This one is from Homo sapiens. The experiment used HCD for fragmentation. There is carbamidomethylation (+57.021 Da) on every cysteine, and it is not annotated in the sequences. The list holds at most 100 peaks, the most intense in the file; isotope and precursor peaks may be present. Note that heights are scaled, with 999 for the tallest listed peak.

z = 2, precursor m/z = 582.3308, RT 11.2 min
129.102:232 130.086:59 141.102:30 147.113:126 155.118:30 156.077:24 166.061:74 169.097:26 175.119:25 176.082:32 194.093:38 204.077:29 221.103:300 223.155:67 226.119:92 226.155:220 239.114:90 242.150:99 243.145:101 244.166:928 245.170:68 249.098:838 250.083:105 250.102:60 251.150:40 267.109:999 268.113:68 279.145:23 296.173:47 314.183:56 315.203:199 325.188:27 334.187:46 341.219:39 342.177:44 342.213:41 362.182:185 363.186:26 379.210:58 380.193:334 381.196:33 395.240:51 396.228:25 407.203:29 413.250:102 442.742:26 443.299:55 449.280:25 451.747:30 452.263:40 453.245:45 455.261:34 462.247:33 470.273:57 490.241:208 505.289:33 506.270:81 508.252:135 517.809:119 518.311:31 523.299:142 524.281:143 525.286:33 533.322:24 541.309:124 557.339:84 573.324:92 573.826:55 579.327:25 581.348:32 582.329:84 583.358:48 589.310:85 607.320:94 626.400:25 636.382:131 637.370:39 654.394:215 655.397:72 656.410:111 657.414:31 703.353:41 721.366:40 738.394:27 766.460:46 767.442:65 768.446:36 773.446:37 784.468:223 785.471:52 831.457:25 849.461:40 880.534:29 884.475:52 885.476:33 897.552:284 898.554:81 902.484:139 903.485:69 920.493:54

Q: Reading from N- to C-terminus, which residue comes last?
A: Lysine, K.

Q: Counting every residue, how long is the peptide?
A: Residues: 10.

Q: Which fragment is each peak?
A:
mz,ion
147.113,y1 +K
244.166,y2 +P
315.203,y3 +A
443.299,y4 +K
557.339,y5 +N
656.410,y6 +V
784.468,y7 +Q
897.552,y8 +I
449.280,y8(2+)
517.809,y9(2+) +H
267.109,b2 +EH
380.193,b3 +I
508.252,b4 +Q
607.320,b5 +V
721.366,b6 +N
849.461,b7 +K
920.493,b8 +A
129.102,y1-H2O
130.086,y1-NH3
226.155,y2-H2O
767.442,y7-NH3
249.098,b2-H2O
362.182,b3-H2O
490.241,b4-H2O
589.310,b5-H2O
703.353,b6-H2O
902.484,b8-H2O
451.747,b8-H2O(2+)
239.114,a2
579.327,a5
573.324,parent-H2O(2+)
582.329,parent(2+)
141.102,internal-AP-CO
169.097,internal-AP
223.155,internal-HI-CO
242.150,internal-IQ
243.145,internal-NK
251.150,internal-HI
314.183,internal-NKA
341.219,internal-IQV
342.177,internal-QVN
342.213,internal-VNK
379.210,internal-HIQ
413.250,internal-VNKA
455.261,internal-IQVN
470.273,internal-QVNK
245.170,y2 isotope
250.102,b2-H2O isotope
268.113,b2 isotope
363.186,b3-H2O isotope
381.196,b3 isotope
518.311,y9(2+) isotope
573.826,parent-H2O(2+) isotope
657.414,y6 isotope
768.446,y7-NH3 isotope
785.471,y7 isotope
898.554,y8 isotope
903.485,b8-H2O isotope

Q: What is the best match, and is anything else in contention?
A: EHIQVNKAPK 99%

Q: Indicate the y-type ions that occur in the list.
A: y1, y2, y3, y4, y5, y6, y7, y8 and y9.

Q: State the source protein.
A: Large ribosomal subunit protein uL22 (RPL17, P18621), residues 115 to 124.

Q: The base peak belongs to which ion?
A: m/z 267.109 is labelled b2, which refers to the first 2 residues (EH), charge 1+.